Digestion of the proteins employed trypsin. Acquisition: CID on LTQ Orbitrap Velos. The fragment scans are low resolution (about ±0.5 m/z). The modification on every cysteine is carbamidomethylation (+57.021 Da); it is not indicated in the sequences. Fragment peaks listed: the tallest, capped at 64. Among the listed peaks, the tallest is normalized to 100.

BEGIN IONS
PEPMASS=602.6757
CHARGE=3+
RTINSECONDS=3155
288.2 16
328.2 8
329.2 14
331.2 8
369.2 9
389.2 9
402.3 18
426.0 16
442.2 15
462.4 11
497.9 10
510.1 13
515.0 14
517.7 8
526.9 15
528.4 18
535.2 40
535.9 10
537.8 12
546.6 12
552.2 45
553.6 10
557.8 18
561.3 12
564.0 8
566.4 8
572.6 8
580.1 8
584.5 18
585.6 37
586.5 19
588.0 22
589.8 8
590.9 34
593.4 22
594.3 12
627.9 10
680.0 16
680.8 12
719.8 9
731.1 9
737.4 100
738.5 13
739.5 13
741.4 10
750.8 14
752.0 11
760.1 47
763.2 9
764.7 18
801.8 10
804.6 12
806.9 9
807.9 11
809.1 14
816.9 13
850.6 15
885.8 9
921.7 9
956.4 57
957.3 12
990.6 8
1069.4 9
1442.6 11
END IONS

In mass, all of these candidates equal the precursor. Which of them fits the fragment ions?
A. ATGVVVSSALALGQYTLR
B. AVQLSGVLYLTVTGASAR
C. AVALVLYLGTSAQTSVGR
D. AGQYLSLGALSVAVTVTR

(A)

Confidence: 0.99
Identified fragments: 288.2 is y2, 389.2 is y3, 552.2 is y4, 737.4 is y6, 369.2 is y6^2+, 850.6 is y7, 426.0 is y7^2+, 921.7 is y8, 517.7 is y9^2+, 553.6 is y10^2+, 329.2 is b4, 956.4 is b11, 1069.4 is b12, 535.2 is b12^2+, 564.0 is b13^2+, 627.9 is b14^2+, 760.1 is b16^2+, 738.5 is y6 M+1, 957.3 is b11 M+1